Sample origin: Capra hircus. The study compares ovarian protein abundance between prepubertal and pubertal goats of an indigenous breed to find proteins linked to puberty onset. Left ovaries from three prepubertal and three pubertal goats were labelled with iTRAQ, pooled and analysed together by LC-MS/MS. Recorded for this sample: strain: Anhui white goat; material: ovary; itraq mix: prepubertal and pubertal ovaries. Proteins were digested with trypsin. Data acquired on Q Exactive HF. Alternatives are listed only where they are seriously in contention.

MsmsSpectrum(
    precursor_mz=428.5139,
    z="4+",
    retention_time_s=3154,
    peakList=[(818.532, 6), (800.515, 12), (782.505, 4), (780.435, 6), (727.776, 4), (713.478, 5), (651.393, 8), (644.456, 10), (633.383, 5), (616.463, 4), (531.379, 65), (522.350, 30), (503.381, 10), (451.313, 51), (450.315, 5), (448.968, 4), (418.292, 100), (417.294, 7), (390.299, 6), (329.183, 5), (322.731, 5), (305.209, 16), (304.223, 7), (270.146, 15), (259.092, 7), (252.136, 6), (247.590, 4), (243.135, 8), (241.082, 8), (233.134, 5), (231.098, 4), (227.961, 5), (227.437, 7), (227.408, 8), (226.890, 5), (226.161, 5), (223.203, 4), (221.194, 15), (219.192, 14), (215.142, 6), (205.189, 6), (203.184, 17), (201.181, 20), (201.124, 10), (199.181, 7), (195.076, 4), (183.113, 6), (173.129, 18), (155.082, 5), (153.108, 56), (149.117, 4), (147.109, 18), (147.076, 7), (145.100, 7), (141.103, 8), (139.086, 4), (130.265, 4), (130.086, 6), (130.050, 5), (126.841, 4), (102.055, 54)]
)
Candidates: {"(itraq8)-LLLSSLEEAK(itraq8)": 0.99}
Chemical formula: C63[13C]14H135N17[15N]2O23
Calculated monoisotopic mass: 1710.0389 Da
Precursor error: -7.2 ppm
Bond coverage: 8 of 9
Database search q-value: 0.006
Neutral mass: 1710.026 Da
Fragment assignments: 451.313 (y1), 226.161 (y1++), 522.350 (y2), 651.393 (y3), 780.435 (y4), 418.292 (b1), 531.379 (b2), 644.456 (b3), 818.532 (b5), 633.383 (y3-H2O), 713.478 (b4-H2O), 800.515 (b5-H2O), 390.299 (a1), 503.381 (a2), 616.463 (a3), 173.129 (internal LS-CO), 183.113 (internal LS-H2O), 201.124 (internal LS), 231.098 (internal EE-CO), 241.082 (internal EE-H2O), 259.092 (internal EE), 102.055 (E immonium), 305.209 (whole tag)